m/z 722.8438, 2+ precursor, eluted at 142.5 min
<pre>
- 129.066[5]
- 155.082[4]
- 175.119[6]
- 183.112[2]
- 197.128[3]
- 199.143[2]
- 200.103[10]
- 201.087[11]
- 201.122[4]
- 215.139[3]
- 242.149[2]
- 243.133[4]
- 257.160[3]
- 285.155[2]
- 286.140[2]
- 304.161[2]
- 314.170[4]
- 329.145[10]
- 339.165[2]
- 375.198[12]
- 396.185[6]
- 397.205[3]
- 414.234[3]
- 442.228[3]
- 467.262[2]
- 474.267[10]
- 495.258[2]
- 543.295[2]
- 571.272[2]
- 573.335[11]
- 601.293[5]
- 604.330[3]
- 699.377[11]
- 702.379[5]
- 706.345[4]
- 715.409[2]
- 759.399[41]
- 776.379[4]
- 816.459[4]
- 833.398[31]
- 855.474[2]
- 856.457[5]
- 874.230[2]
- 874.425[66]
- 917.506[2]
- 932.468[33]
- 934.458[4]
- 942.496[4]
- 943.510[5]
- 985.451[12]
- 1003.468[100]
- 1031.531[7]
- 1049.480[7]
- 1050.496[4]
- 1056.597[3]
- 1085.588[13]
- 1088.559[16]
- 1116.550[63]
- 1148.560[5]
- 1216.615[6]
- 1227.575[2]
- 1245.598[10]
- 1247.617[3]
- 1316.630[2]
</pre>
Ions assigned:
* 1003.468 = y9
* 874.425 = y8
* 1116.550 = y10
* 759.399 = y7
* 375.198 = y3
* 985.451 = y9-H2O
* 573.335 = y5
* 201.087 = internal-AE
* 329.145 = b4
* 200.103 = b3
* 1245.598 = y11
* 474.267 = y4
* 175.119 = y1
* 702.379 = y6
* 129.066 = b2
* 243.133 = internal-EL
* 314.170 = internal-AEL
* 442.228 = b5
* 414.234 = a5
* 215.139 = internal-EL-CO
* 199.143 = internal-VV
* 1227.575 = y11-H2O
* 286.140 = internal-GEV
* 571.272 = b6
* 1316.630 = y12
* 304.161 = y2
Candidate: GAAELEDGEVVAER
Match confidence: 0.90
Mods: none | Explained intensity: 64% | Cleavages seen: 12 of 13 | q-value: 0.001

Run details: The sample is from Schaalia odontolytica. Sample details: material: cell wall; medium: brain heart infusion (BHI) broth; time: 24 h growth; extract: mutanolysin-released cell wall proteins. Peptides were generated by digestion with trypsin. MS/MS acquired on Orbitrap Fusion.